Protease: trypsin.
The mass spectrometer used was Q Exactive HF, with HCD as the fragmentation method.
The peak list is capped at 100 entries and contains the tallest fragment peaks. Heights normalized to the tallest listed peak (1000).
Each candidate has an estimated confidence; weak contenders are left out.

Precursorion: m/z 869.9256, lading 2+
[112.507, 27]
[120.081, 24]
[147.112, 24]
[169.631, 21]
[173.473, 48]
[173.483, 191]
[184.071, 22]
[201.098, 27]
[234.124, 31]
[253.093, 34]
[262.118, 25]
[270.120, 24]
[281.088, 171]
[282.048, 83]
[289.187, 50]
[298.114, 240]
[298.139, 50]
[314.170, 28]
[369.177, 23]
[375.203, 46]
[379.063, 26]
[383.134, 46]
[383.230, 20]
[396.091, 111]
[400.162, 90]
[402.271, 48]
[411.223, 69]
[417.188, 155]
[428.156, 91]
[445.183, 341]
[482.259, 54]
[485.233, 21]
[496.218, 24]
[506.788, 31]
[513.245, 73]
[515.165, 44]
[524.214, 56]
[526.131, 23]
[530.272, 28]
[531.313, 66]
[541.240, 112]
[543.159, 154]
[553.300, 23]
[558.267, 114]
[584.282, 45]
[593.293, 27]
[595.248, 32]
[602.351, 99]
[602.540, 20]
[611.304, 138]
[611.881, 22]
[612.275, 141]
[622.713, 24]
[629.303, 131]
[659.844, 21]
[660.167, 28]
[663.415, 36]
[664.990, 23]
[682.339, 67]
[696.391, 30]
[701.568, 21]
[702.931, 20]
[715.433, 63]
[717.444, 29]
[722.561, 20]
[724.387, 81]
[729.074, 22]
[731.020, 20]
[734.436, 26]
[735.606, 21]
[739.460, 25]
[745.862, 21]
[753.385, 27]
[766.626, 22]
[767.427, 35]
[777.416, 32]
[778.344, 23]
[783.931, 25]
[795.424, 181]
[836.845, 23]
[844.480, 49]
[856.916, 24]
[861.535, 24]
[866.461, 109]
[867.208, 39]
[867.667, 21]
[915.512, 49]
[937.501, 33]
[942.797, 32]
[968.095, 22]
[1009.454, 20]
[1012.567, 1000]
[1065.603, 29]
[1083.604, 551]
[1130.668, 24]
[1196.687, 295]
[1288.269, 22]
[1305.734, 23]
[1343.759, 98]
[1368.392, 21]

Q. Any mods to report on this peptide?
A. Yes, it is modified: phosphorylation on S1.

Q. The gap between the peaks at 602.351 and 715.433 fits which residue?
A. The spacing of 113.082 matches leucine or isoleucine (L/I), whose residue mass is 113.084.

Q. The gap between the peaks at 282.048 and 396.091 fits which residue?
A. They sit 114.043 apart, and that matches asparagine (N) (residue mass 114.043).

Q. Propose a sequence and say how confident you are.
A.
1. S[Phospho]NNFLAPAEIAELAAK 99%

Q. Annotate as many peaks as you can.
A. imm(F) = 120.081, y1 = 147.112, b2-H3PO4 = 184.071, int(NF-CO) = 234.124, int(NF) = 262.118, b2 = 282.048, y3 = 289.187, b3-H3PO4 = 298.114, int(PAE) = 298.139, int(AEI) = 314.170, int(APAE) = 369.177, int(NFL) = 375.203, b3-NH3 = 379.063, b3 = 396.091, y4 = 402.271, int(PAEI) = 411.223, b4-H3PO4 = 445.183, int(PAEIA) = 482.259, y10++ = 506.788, a4 = 515.165, b4-NH3 = 526.131, y5 = 531.313, b4 = 543.159, b5-H3PO4 = 558.267, y6 = 602.351, int(PAEIAE) = 611.304, b6-H3PO4 = 629.303, y7 = 715.433, y15-H2O++ = 777.416, y8 = 844.480, y9 = 915.512, y10 = 1012.567, y11-H2O = 1065.603, y11 = 1083.604, y12 = 1196.687, y13 = 1343.759

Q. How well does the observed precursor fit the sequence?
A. Calculated m/z: 869.9242; error: +1.6 ppm.